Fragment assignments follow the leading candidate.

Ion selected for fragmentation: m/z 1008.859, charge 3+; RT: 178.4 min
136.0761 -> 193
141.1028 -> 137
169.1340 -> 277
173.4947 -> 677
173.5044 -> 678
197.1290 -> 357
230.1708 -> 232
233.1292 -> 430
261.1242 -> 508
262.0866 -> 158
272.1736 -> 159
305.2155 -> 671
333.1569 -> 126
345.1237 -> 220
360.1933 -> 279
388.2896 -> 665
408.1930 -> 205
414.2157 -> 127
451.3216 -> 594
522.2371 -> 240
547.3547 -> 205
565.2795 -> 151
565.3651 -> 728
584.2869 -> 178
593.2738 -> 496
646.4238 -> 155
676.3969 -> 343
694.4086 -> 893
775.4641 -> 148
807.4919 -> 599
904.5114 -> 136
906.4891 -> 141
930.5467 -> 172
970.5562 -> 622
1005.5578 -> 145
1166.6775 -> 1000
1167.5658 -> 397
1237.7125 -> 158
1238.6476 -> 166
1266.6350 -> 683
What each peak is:
451.32	y1 +K[TMTpro]
565.37	y2 +N
694.41	y3 +E
807.49	y4 +L
970.56	y5 +Y
1166.68	y7 +PV
1237.71	y8 +A
262.09	b2 +C[Carbamidomethyl]T
1167.57	b7
584.29	b7^2
1266.64	b8 +V
547.35	y2-H2O
676.40	y3-H2O
345.12	b3-H2O
1238.65	a8
169.13	VP-CO internal
197.13	VP internal
233.13	PY-CO internal
261.12	PY internal
333.16	FNA internal
360.19	VPY internal
408.19	PYF internal
522.24	PYFN internal
593.27	PYFNA internal
646.42	NK[TMTpro]V internal
775.46	ENK[TMTpro]V internal
136.08	imm Y
305.22	whole tag
Best match: C[Carbamidomethyl]TTEENK[TMTpro]VPYFNAPVYLENK[TMTpro]
Confidence: 99%
Close rivals: none
Theoretical neutral mass: 3023.5560 Da
Share of listed intensity explained: 76%
Backbone bonds with an ion: 10 of 19
Measured neutral mass: 3023.555 Da
Order taken from the database: C1-T2, T3-K7, P9-N12, P14-V15

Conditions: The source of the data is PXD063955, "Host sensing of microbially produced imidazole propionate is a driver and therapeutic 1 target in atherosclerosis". Taxonomy: Mus musculus. Proteins were cut into peptides with trypsin. The mass spectrometer used was Orbitrap Fusion, with HCD as the fragmentation method.